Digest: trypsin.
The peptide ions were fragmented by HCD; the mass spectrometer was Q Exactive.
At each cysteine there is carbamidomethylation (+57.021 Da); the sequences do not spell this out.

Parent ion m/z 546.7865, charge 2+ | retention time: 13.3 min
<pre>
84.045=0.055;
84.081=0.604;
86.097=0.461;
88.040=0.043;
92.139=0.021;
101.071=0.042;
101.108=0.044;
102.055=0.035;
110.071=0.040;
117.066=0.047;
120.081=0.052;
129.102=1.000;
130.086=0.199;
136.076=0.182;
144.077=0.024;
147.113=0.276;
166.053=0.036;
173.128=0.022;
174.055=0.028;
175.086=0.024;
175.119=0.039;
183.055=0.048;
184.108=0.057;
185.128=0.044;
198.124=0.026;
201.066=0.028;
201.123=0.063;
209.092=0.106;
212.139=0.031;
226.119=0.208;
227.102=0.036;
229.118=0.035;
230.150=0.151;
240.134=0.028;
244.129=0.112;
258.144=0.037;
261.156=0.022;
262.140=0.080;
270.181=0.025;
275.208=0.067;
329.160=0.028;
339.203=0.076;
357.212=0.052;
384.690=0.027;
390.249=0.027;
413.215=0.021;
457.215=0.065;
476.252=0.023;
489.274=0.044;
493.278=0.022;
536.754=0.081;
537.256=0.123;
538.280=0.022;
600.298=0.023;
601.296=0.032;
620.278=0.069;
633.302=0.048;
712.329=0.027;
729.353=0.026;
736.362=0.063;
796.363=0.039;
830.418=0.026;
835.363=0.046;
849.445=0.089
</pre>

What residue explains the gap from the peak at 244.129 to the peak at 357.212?
The observed gap, 113.083, agrees with the residue mass of leucine or isoleucine (L/I), 113.084.

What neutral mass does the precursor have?
1091.558 Da, which is the difference m/z − 1.00728 multiplied by 2.

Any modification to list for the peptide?
Yes, it has dioxidation on W6.

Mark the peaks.
imm(E-H2O)	84.045
imm(K-NH3)	84.081
imm(L/I)	86.097
a1	88.040
imm(K)	101.108
imm(E)	102.055
y1-H2O	129.102
y1-NH3	130.086
y1	147.113
b2-H2O	226.119
b2-NH3	227.102
b2	244.129
y2	275.208
b3-H2O	339.203
b3	357.212
y3-NH3	476.252
y7^2+	489.274
y3	493.278
b5	600.298
y5	736.362
y6	849.445

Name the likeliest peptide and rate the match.
DKLNEW(diox)KK (confidence 90%)